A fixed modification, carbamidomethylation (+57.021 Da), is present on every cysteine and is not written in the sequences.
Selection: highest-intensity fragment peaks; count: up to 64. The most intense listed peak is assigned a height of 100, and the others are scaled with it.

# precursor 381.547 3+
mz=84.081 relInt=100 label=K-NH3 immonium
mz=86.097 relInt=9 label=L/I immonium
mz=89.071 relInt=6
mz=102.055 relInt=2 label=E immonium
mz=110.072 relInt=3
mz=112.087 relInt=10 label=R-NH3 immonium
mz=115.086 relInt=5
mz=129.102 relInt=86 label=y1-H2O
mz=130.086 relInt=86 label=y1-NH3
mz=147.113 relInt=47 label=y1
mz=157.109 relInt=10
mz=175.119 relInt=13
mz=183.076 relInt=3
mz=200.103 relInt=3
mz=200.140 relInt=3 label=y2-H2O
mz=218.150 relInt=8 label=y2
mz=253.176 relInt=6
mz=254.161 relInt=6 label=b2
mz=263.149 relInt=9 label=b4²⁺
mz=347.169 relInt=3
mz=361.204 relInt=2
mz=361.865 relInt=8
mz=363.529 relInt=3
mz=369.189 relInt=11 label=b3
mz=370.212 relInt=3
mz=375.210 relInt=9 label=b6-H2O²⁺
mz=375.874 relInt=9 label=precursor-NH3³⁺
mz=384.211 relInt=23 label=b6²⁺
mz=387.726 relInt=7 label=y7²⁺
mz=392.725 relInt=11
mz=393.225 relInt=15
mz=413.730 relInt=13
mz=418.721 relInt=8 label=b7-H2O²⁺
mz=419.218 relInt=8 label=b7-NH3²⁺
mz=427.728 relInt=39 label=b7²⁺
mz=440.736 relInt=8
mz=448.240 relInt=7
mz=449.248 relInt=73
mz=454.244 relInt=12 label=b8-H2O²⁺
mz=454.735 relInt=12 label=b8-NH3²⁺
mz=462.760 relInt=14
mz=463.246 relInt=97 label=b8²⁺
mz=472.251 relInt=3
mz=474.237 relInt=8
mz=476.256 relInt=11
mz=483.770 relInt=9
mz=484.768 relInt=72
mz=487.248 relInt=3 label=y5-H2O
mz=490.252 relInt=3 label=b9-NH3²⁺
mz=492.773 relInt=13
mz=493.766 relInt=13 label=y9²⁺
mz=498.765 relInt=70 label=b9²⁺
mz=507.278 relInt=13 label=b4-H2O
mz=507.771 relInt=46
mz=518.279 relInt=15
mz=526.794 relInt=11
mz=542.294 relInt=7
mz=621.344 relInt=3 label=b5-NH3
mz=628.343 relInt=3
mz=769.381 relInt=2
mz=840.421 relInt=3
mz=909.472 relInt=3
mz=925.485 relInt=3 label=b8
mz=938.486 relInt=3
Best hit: RPDRLESAAK
Confidence: 0.99
PTMs: none
Matched intensity: 63%
Backbone bonds with an ion: 8 of 9
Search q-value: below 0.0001
Source protein: 3-oxacyl-ACP reductase (FRAAL0883, Q0RSB4)

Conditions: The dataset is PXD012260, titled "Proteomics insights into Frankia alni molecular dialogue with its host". Species: Frankia alni ACN14a. Sample conditions: strain: ACN14a. Cleavage enzyme: trypsin. For these measurements the instrument was Q Exactive.